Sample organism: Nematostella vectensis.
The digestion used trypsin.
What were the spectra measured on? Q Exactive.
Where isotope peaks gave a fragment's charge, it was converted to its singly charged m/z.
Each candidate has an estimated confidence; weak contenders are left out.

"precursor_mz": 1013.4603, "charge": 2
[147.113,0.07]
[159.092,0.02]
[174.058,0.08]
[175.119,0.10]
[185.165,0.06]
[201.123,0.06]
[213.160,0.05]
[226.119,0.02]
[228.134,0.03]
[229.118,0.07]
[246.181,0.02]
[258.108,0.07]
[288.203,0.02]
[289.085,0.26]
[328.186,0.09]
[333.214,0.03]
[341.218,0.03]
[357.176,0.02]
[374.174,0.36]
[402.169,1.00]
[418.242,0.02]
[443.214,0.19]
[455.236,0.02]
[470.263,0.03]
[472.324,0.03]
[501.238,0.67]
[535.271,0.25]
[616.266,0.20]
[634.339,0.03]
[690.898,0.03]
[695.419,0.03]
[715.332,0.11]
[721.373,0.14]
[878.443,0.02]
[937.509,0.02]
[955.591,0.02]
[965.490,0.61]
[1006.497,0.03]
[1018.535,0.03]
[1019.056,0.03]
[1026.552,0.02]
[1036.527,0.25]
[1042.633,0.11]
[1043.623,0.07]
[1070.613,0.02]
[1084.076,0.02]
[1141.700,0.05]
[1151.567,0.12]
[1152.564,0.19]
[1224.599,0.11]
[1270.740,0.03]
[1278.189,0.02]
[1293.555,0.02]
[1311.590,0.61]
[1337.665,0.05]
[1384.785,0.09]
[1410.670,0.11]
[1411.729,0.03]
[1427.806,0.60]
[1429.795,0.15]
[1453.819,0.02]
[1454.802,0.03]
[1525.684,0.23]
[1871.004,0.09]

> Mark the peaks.
m/z 147.113: y1 +K
m/z 246.181: y2 +V
m/z 333.214: y3 +S
m/z 535.271: y5 +SD
m/z 634.339: y6 +V
m/z 721.373: y7 +S
m/z 965.490: y9 +PF
m/z 1036.527: y10 +A
m/z 1151.567: y11 +D
m/z 1311.590: y12 +C(cam)
m/z 1410.670: y13 +V
m/z 1525.684: y14 +D
m/z 174.058: b1 +(ac)-M
m/z 289.085: b2 +D
m/z 402.169: b3 +L
m/z 501.238: b4 +V
m/z 616.266: b5 +D
m/z 715.332: b6 +V
m/z 374.174: a3
m/z 185.165: internal-LV-28
m/z 201.123: internal-DL-28
m/z 213.160: internal-LV
m/z 229.118: internal-DL
m/z 328.186: internal-DLV
m/z 443.214: internal-DLVD

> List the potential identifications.
1) (ac)-MDLVDVC(cam)DAPFSVSDSVK, probability 99%

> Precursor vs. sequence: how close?
The calculated value is m/z 1013.4608, and the resulting error is -0.5 ppm.

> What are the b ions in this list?
b1, b2, b3, b4, b5 and b6.

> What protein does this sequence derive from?
Uncharacterized protein (NEMVEDRAFT_v1g245328, A7SHL9), residues 1 to 18.

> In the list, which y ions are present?
y1, y2, y3, y5, y6, y7, y9, y10, y11, y12, y13 and y14.